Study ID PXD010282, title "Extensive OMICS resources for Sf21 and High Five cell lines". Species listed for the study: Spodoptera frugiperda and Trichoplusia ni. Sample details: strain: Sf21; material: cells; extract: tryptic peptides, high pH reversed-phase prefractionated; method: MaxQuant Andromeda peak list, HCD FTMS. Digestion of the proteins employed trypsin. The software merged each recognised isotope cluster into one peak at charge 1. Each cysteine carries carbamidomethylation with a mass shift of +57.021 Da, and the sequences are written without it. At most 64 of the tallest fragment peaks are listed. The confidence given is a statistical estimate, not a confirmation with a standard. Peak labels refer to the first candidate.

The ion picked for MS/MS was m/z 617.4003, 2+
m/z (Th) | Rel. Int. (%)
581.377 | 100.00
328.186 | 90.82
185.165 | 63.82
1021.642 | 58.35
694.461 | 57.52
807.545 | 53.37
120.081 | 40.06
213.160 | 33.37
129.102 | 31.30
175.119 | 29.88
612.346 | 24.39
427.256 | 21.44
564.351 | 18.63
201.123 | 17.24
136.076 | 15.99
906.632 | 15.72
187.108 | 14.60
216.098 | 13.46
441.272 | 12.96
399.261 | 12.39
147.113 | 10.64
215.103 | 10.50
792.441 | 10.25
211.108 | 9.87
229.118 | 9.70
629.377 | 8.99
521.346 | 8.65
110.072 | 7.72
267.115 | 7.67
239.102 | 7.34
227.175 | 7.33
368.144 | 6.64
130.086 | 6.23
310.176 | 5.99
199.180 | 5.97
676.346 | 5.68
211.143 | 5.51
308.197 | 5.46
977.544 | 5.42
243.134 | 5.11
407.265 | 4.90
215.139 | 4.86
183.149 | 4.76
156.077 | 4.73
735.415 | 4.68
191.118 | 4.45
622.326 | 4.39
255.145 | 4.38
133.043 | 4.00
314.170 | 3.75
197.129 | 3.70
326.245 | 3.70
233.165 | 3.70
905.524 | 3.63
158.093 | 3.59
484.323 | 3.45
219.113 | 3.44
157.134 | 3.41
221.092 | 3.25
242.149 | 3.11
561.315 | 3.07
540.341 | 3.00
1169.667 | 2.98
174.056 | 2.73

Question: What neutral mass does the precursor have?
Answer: With 1.00728 as the proton mass, (m/z − 1.00728) × 2 = 1232.786 Da.

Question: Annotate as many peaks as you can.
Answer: 175.119 y1 +R | 484.323 y4 +PIV | 581.377 y5 +P | 694.461 y6 +L | 807.545 y7 +I | 1021.642 y9 +DV | 213.160 b2 +IV | 328.186 b3 +D | 427.256 b4 +V | 540.341 b5 +I | 158.093 y1-NH3 | 564.351 y5-NH3 | 310.176 b3-H2O | 185.165 a2 | 399.261 a4 | 183.149 int(LP-CO) | 187.108 int(VD-CO) | 199.180 int(IL-CO) | 211.143 int(LP) | 215.103 int(VD) | 227.175 int(IL) | 308.197 int(LPP) | 314.170 int(VDV) | 326.245 int(VIL) | 407.265 int(PPIV) | 441.272 int(DVIL)

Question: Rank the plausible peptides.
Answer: IVDVILPPIVR
Confidence in the match: 0.85
Lower-ranked matches: something unlisted (confidence 0.15)

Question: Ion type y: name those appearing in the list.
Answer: y1, y4, y5, y6, y7 and y9.

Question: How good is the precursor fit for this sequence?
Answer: m/z (calc) = 617.4001; error = +0.3 ppm.

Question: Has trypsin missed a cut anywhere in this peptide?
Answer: No, none.

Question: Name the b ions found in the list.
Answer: b2, b3, b4 and b5.